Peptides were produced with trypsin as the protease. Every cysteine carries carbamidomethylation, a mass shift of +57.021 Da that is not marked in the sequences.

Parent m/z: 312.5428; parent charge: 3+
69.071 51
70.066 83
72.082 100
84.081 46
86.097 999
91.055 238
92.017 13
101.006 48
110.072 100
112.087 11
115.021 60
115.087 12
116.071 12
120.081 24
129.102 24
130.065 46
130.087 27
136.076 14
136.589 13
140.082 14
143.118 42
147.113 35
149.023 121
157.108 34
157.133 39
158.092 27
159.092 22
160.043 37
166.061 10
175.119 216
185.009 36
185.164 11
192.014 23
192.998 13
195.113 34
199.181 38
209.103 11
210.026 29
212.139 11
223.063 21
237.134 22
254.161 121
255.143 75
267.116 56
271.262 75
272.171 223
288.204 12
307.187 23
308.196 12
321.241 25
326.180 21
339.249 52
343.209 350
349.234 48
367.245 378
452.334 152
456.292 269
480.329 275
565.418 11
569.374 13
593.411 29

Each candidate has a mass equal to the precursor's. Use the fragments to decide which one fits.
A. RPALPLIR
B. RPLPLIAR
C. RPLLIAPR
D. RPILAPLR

C fits best.

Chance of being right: 0.99
Annotated peaks: y1 (175.119), y2 (272.171), y2++ (136.589), y3 (343.209), y4 (456.292), y5 (569.374), b2 (254.161), b3 (367.245), b4 (480.329), b5 (593.411), y1-H2O (157.108), y1-NH3 (158.092), y2-NH3 (255.143), y3-NH3 (326.180), b2-NH3 (237.134), b3-H2O (349.234), b5-H2O++ (288.204), a3 (339.249), a4 (452.334), a5 (565.418), immonium P (70.066), immonium L/I (86.097), immonium R-NH3 (112.087)